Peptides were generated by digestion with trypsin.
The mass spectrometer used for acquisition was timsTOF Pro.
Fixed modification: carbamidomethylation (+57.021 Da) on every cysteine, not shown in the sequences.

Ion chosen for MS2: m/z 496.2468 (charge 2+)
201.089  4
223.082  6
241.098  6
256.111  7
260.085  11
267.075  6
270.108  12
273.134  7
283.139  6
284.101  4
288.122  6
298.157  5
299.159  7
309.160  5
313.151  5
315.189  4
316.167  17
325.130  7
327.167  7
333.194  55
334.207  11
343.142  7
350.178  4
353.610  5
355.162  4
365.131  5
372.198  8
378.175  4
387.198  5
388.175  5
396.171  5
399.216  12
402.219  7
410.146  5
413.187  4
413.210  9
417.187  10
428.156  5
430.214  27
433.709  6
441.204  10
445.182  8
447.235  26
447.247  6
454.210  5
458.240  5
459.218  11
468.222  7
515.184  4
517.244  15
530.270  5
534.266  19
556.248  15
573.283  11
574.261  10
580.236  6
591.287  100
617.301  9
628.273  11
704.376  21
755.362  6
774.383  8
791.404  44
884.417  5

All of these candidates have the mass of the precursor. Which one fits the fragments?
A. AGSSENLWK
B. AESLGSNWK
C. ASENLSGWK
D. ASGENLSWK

B: AESLGSNWK. Matches among the b and y ions: 1 for A, 8 for B, 3 for C and 1 for D.

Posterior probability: 99%
Fragment annotation:
591.287	y5+
333.194	y2+
791.404	y7+
430.214	y3-NH3+
447.235	y3+
704.376	y6+
534.266	y4+
316.167	y2-NH3+
517.244	y4-NH3+
270.108	b3-H2O+
573.283	y5-H2O+
574.261	y5-NH3+
445.182	internal GSNW
774.383	y7-NH3+
288.122	b3+
387.198	y7-H2O++
201.089	b2+